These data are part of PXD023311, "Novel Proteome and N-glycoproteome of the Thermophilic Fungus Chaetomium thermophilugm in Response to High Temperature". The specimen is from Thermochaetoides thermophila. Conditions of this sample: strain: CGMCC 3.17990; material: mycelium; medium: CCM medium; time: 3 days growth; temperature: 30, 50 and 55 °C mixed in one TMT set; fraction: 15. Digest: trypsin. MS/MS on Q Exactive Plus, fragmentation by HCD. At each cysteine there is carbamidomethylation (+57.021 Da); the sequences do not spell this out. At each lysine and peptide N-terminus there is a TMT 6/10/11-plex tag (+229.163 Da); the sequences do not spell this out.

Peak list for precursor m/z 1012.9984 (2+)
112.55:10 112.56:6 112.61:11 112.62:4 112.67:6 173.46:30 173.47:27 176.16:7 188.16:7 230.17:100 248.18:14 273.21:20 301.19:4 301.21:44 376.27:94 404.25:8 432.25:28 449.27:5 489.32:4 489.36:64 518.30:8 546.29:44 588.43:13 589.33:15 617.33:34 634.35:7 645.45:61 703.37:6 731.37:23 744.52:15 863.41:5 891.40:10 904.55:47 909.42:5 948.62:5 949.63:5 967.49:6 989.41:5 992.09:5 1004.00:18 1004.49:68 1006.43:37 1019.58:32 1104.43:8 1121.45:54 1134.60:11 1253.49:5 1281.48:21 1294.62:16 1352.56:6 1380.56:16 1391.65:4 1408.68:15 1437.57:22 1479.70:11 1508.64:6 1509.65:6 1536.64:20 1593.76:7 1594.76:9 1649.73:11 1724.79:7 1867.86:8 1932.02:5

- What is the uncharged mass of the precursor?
  Mass (neutral) 2023.982 Da, computed as (m/z − 1.00728) × 2.

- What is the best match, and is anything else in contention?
  AMNANCDDCVGVLK, probability 99%

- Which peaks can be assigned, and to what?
  230.17 whole tag
273.21 a1
301.21 b1
376.27 y1
404.25 a2
432.25 b2
489.36 y2
518.30 a3
546.29 b3
588.43 y3
589.33 a4
617.33 b4
645.45 y4
703.37 a5
731.37 b5
744.52 y5
863.41 a6
891.40 b6
904.55 y6
989.41 b7-NH3
1004.00 p-H2O++
1004.49 p-NH3++
1006.43 b7
1019.58 y7
1104.43 b8-NH3
1121.45 b8
1134.60 y8
1253.49 a9
1281.48 b9
1294.62 y9
1352.56 a10
1380.56 b10
1391.65 y10-NH3
1408.68 y10
1437.57 b11
1479.70 y11
1508.64 a12
1509.65 a12 iso1
1536.64 b12
1593.76 y12
1594.76 y12 iso1
1649.73 b13
1724.79 y13

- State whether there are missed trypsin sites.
  The peptide contains none.

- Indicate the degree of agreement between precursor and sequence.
  Error -3.6 ppm vs. calculated m/z 1013.0020.